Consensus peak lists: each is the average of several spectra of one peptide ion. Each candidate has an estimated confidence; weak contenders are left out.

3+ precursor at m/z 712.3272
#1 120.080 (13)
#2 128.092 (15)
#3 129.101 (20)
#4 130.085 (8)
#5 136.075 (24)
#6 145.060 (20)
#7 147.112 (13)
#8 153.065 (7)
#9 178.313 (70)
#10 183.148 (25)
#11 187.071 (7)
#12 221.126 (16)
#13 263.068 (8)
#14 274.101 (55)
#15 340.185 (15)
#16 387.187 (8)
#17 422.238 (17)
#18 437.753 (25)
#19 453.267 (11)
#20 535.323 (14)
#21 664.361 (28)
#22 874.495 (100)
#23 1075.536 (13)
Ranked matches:
- SGEIDM[Oxidation]TYNSM[Oxidation]PIELFQK 90%
PTMs: oxidation on M6 and oxidation on M11 | Share of listed intensity explained: 72% | Bond coverage: 8 of 17 | Order not fixed by the main ion series: S1-G2, D5-M11, P12-I13, F16-Q17
Explained peaks: 147.112 (y1 +K) | 422.238 (y3 +FQ) | 535.323 (y4 +L) | 664.361 (y5 +E) | 874.495 (y7 +PI) | 437.753 (y7^2) | 145.060 (b2 +SG) | 274.101 (b3 +E) | 387.187 (b4 +I) | 129.101 (y1-18) | 130.085 (y1-17) | 187.071 (int GE) | 263.068 (int DM[Oxidation]) | 340.185 (int PIE) | 453.267 (int PIEL) | 120.080 (immonium F) | 136.075 (immonium Y)

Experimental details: The sample originates from Escherichia coli. Frag. method: HCD.